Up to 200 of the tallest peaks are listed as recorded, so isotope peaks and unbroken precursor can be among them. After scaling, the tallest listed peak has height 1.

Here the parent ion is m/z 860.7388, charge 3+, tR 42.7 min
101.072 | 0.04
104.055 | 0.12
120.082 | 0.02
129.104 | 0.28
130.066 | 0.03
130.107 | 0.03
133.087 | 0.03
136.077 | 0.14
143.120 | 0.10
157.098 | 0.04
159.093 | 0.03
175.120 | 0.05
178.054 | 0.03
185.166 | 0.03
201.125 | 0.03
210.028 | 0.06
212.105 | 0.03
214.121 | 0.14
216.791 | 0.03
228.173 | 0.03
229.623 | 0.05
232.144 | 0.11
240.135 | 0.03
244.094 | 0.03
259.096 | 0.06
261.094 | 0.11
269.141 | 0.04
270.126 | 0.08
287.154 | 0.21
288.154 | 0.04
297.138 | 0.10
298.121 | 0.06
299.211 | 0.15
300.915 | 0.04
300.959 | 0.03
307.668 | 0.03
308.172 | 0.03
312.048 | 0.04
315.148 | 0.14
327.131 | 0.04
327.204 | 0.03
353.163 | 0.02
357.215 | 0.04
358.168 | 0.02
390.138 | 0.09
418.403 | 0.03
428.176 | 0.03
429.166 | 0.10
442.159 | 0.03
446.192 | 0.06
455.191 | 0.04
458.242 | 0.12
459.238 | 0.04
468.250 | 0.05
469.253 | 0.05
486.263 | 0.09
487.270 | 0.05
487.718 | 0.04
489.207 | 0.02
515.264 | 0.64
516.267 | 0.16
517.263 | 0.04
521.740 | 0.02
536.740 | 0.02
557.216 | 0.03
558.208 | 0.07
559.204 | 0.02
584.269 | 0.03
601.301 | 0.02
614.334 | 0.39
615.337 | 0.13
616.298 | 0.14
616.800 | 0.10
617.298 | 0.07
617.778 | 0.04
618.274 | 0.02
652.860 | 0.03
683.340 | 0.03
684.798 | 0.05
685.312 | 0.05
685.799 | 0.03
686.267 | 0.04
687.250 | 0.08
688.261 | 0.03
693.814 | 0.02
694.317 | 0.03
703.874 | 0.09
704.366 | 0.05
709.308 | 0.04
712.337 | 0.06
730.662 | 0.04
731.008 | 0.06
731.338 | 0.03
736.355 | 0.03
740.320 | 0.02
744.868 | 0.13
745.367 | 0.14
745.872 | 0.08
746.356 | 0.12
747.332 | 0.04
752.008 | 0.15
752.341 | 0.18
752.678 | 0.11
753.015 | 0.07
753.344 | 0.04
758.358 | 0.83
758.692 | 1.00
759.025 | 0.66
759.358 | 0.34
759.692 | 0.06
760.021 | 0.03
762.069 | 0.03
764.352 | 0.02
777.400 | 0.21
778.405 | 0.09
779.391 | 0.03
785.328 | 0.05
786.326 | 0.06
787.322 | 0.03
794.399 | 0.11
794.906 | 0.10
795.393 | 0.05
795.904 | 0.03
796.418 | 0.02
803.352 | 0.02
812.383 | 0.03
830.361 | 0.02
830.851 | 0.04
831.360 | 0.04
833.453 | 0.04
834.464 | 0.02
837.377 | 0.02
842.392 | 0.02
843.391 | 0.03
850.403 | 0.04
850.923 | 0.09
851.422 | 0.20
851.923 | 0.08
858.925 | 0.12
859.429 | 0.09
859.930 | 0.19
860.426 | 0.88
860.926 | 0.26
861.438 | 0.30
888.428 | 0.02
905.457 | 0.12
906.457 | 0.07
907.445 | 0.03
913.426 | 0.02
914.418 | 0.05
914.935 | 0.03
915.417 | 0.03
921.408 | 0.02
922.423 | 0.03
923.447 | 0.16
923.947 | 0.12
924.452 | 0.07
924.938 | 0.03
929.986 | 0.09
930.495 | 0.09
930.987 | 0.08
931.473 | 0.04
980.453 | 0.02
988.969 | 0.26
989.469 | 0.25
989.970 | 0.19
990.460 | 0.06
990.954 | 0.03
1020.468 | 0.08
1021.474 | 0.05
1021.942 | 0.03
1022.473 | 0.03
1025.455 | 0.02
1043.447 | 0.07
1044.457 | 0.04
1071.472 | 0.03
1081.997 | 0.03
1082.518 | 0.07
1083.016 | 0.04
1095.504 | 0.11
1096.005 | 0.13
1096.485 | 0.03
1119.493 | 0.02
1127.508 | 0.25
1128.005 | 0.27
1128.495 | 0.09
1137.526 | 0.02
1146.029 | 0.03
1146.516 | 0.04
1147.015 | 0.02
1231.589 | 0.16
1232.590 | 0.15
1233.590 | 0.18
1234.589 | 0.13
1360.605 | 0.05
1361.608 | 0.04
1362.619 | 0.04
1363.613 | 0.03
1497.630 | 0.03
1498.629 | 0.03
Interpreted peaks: y1 +R at 175.120 | y6 at 709.308 | y7 +Q at 837.377 | y8++ +H at 487.718 | y9 +P at 1071.472 | y10++ +Y at 617.778 | y17++ at 1021.942 | y19++ +PN at 1127.508 | b2 +GV at 157.098 | b3 +G at 214.121 | b4 +I at 327.204 | b12 at 1231.589 | b12++ at 616.298 | b9-NH3 at 850.403 | b14-H2O++ at 746.356 | b18-H2O++ at 1020.468 | a2 at 129.104 | a4 at 299.211 | imm Q at 101.072 | imm M at 104.055 | imm Y at 136.077 | imm W at 159.093 | a2 13C at 130.107 | b12++ 13C at 616.800 | b12++ 13C2 at 617.298 | y10++ 13C at 618.274 | y19++ 13C at 1128.005 | b12 13C at 1232.590 | b12 13C2 at 1233.590 | b12 13C3 at 1234.589
Proposed sequence: GVGIPNAEEHINDYPHQWSGGM[Oxidation]R, probability 90%
Chemical formula: C111H162N34O36S | Theoretical neutral mass: 2579.1612 Da | Mass error: +12.9 ppm | Share of listed intensity explained: 16% | Cleavages seen: 11 of 22 | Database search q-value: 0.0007 | Order not fixed by the main ion series: G1-V2, P5-N6, A7-N12, W18-M22

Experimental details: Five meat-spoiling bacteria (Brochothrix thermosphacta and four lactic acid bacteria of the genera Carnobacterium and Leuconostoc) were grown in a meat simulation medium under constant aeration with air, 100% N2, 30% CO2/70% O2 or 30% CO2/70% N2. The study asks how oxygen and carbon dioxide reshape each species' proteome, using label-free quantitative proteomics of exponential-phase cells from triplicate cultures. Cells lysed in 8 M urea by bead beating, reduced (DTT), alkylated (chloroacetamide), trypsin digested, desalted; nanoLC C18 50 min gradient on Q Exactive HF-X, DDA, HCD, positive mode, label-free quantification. Recorded for this sample: material: bacterial cells; medium: meat simulation medium; time: exponential growth phase. Digestion of the proteins employed trypsin. Tandem mass spectra were obtained on Q Exactive HF-X by means of HCD fragmentation.